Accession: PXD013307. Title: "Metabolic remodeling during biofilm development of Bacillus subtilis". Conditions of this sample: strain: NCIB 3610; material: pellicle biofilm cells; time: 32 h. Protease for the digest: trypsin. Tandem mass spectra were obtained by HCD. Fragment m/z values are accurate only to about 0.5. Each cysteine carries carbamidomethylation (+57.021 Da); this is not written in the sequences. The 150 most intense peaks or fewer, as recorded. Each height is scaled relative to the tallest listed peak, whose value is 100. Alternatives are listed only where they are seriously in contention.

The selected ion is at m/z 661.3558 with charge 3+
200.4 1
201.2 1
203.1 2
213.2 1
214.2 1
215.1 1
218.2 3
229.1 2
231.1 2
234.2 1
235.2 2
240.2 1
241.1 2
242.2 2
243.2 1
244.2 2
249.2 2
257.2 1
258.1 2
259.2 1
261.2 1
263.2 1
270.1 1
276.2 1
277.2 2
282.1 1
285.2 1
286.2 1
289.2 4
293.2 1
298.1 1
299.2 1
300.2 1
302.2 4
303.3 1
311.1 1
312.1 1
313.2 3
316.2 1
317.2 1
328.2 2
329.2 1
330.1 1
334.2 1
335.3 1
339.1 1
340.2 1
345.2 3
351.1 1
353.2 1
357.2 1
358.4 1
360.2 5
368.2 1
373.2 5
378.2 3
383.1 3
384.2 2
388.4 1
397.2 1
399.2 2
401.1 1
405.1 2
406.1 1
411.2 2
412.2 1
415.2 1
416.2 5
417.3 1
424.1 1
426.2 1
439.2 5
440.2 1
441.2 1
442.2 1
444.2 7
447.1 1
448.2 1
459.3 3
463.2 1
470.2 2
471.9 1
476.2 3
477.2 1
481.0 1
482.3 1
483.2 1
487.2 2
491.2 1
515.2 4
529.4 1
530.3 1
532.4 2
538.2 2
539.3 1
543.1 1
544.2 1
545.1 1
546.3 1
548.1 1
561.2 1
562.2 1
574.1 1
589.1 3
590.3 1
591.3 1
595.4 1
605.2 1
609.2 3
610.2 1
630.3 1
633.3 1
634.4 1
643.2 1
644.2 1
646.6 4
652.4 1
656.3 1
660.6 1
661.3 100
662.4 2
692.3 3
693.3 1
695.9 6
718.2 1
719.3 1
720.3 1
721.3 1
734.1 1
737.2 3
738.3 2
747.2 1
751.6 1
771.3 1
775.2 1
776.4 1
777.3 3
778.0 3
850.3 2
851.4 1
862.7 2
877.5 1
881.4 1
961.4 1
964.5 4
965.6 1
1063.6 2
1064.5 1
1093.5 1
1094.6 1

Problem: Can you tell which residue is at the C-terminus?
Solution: K = lysine.

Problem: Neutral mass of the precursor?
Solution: 1981.046 Da [(m/z − 1.00728) × 3].

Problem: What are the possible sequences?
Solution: EEGLYVDIVSGKPLFTSK
Confidence in the match: 99%

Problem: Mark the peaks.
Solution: 231.1 a2 | 234.2 y2 | 316.2 b3 | 335.3 y3 | 482.3 y4 | 532.4 y10 2+ | 589.1 y11 2+ | 595.4 y5 | 646.6 y12 2+ | 692.3 y6 | 693.3 y6 iso1 | 695.9 y13 2+ | 777.3 y14 2+ | 862.7 y16 2+ | 877.5 y8 | 964.5 y9 | 965.6 y9 iso1 | 1063.6 y10 | 1064.5 y10 iso1

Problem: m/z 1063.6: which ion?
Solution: Ion y10 is the peak at m/z 1063.6: the last 10 residues (VSGKPLFTSK), charge 1+.

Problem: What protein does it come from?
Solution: Peptide methionine sulfoxide reductase MsrB (msrB, P54155), residues 38 to 55.

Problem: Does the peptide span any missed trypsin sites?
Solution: None.